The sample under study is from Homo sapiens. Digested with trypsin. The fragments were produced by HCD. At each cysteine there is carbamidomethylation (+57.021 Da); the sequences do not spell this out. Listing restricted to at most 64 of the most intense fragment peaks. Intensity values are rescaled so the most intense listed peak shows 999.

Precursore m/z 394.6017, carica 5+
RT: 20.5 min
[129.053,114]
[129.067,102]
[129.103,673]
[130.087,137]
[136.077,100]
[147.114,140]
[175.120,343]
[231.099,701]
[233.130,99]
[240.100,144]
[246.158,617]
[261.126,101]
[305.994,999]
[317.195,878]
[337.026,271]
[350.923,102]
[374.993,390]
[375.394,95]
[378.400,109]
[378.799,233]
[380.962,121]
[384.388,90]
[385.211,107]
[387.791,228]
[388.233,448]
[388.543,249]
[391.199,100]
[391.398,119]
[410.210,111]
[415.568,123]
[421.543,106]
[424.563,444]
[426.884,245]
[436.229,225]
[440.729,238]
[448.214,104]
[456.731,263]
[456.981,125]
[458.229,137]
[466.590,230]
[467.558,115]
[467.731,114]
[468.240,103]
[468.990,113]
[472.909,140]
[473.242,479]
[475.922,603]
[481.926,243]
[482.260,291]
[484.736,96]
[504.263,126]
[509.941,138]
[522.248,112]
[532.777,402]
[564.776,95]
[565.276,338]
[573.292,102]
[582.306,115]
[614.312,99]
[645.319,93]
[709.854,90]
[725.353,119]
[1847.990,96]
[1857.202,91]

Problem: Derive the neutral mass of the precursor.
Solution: The calculation (m/z − 1.00728) × 5 returns 1967.972 Da.

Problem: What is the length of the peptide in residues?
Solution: Peptide length = 17 residues.

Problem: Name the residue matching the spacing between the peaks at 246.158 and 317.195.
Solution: Gap 71.037: alanine (A), residue mass 71.037.

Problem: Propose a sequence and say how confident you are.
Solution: QQELKDVGHRDQM(ox)AAAR
Certainty: 99%
Other contenders: none in contention

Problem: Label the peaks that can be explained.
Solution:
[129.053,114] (none)
[129.067,102] (none)
[129.103,673] (none)
[130.087,137] (none)
[136.077,100] (none)
[147.114,140] (none)
[175.120,343] (y1)
[231.099,701] (none)
[233.130,99] (none)
[240.100,144] (b2-17)
[246.158,617] (y2)
[261.126,101] (none)
[305.994,999] (none)
[317.195,878] (y3)
[337.026,271] (none)
[350.923,102] (none)
[374.993,390] (none)
[375.394,95] (none)
[378.400,109] (none)
[378.799,233] (none)
[380.962,121] (none)
[384.388,90] (none)
[385.211,107] (none)
[387.791,228] (none)
[388.233,448] (y4)
[388.543,249] (none)
[391.199,100] (precursor-17^5)
[391.398,119] (precursor-17^5 iso1)
[410.210,111] (none)
[415.568,123] (none)
[421.543,106] (none)
[424.563,444] (none)
[426.884,245] (none)
[436.229,225] (b11^3)
[440.729,238] (b8-18^2)
[448.214,104] (y12^3)
[456.731,263] (none)
[456.981,125] (none)
[458.229,137] (none)
[466.590,230] (none)
[467.558,115] (none)
[467.731,114] (y8^2)
[468.240,103] (none)
[468.990,113] (none)
[472.909,140] (none)
[473.242,479] (none)
[475.922,603] (none)
[481.926,243] (none)
[482.260,291] (none)
[484.736,96] (none)
[504.263,126] (none)
[509.941,138] (none)
[522.248,112] (none)
[532.777,402] (y10-64^2)
[564.776,95] (y10^2)
[565.276,338] (none)
[573.292,102] (none)
[582.306,115] (y11-64^2)
[614.312,99] (y11^2)
[645.319,93] (b11-17^2)
[709.854,90] (none)
[725.353,119] (b6-17)
[1847.990,96] (none)
[1857.202,91] (none)

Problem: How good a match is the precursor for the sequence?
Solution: Theoretical m/z = 394.5992, thus error = +6.4 ppm.